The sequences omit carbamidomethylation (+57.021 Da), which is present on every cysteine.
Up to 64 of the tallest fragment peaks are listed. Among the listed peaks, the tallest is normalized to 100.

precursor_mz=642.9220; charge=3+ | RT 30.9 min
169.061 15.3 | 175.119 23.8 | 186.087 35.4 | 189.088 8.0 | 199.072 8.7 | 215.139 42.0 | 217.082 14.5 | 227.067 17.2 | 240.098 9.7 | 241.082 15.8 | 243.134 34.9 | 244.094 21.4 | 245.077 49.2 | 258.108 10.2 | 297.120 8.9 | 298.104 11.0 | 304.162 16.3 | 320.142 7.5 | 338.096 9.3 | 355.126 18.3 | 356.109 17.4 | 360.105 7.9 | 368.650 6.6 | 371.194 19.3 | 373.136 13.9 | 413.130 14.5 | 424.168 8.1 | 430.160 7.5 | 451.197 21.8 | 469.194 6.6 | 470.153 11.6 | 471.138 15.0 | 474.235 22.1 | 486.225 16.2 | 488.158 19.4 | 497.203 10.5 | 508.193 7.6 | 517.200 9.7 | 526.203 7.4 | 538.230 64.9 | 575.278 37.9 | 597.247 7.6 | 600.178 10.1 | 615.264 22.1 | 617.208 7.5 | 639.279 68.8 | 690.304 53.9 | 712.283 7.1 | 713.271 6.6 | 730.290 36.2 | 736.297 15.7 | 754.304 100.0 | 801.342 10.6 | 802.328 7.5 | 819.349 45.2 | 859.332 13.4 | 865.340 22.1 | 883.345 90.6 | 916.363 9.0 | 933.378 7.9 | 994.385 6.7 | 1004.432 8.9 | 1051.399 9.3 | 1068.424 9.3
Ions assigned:
| m/z | ion |
|---|---|
| 175.119 | y1 |
| 186.087 | internal-GQ |
| 189.088 | internal-TS |
| 199.072 | internal-DT-H2O |
| 215.139 | a2 |
| 217.082 | internal-DT |
| 227.067 | internal-DE-H2O |
| 240.098 | internal-EQ-H2O |
| 243.134 | b2 |
| 244.094 | internal-QD |
| 245.077 | internal-DE |
| 258.108 | internal-EQ |
| 304.162 | y2 |
| 320.142 | y5 2+ |
| 355.126 | internal-EQD-H2O |
| 360.105 | internal-DED |
| 368.650 | y6-H2O 2+ |
| 371.194 | b3 |
| 373.136 | internal-EQD |
| 430.160 | internal-DEGQ |
| 451.197 | y3 |
| 469.194 | b4-NH3 |
| 474.235 | y4-CH4SO |
| 486.225 | b4 |
| 497.203 | y8-H2O 2+ |
| 526.203 | y9-NH3 2+ |
| 538.230 | y4 |
| 575.278 | y5-CH4SO |
| 597.247 | b5-H2O |
| 615.264 | b5 |
| 639.279 | y5 |
| 690.304 | y6-CH4SO |
| 712.283 | b6-H2O |
| 713.271 | b6-NH3 |
| 730.290 | b6 |
| 736.297 | y6-H2O |
| 754.304 | y6 |
| 819.349 | y7-CH4SO |
| 859.332 | b7 |
| 865.340 | y7-H2O |
| 883.345 | y7 |
| 916.363 | b8 |
| 994.385 | y8-NH3 |
| 1004.432 | y9-CH4SO |
| 1051.399 | y9-NH3 |
| 1068.424 | y9 |
Leading candidate: LEQDEDEGQEDTSM[+15.9949]ER
Confidence: firm, 99%
Modified residues: oxidation on M14; Molecular formula: C73H115N21O38S; Calculated mass: 1925.7433 Da; Matched intensity: 84%; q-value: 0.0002; Source protein: Vitellogenin domain-containing protein (RvY_01091-1, A0A1D1UL60); Neutral mass: 1925.744 Da; Order not shown by the fragments: L1-E2

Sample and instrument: Organisms in this study: Ramazzottius varieornatus and Hypsibius exemplaris. Conditions of this sample: material: storage cells; treatment: starved 48 h. The proteins had been digested by trypsin. Instrument: Orbitrap Exploris 480 (fragmentation by HCD).